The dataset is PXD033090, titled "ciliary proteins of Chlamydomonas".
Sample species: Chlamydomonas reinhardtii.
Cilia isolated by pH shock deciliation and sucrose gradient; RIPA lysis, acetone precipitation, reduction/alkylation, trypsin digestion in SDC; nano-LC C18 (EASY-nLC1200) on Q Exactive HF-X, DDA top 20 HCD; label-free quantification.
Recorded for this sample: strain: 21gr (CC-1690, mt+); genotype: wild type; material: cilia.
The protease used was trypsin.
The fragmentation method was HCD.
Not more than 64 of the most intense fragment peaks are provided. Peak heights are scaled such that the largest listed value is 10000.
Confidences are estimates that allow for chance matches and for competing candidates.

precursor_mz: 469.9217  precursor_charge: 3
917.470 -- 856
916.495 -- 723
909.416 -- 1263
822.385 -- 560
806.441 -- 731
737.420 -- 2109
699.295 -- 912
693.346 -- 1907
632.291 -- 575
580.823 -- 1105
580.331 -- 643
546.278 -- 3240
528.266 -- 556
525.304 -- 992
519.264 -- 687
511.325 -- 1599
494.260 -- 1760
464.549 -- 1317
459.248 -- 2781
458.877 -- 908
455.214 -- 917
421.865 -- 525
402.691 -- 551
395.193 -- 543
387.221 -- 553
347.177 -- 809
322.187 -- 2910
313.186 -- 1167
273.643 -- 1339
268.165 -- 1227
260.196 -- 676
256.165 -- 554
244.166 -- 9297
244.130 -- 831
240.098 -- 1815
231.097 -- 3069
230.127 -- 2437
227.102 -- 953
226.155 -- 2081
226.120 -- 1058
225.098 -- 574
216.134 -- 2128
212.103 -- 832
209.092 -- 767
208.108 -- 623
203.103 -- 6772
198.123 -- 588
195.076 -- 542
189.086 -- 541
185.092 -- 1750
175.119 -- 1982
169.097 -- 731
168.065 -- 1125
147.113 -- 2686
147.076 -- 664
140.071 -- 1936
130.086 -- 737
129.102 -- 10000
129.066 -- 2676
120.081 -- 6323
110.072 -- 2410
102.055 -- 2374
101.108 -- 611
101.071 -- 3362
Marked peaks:
| m/z | ion |
|---|---|
| 147.113 | y1 |
| 244.166 | y2 |
| 511.325 | y5 |
| 256.165 | y5^2 |
| 737.420 | y7 |
| 525.304 | y10^2 |
| 231.097 | b2 |
| 129.102 | y1-18 |
| 130.086 | y1-17 |
| 226.155 | y2-18 |
| 580.331 | y11-18^2 |
| 580.823 | y11-17^2 |
| 203.103 | a2 |
| 268.165 | PAV internal |
| 313.186 | PSK internal |
| 395.193 | PEPA internal |
| 494.260 | PEPAV internal |
| 101.071 | imm. Q |
| 101.108 | imm. K |
| 102.055 | imm. E |
Peptide: TEQPSKPEPAVPK [very strong]
Modified residues: none; Molecular formula: C62H102N16O21; Precursor mass error: +1.9 ppm; Measured neutral mass: 1406.743 Da; Stretches of unproven order: T1-E2, P4-K6, P7-E8, P9-V11
Likely interfering peptide: EQDKSEFSHFR [z=3] - y1 175.119, y2 322.187, y3 459.248, y4 546.278, y5 693.346, y6 822.385, y7 909.416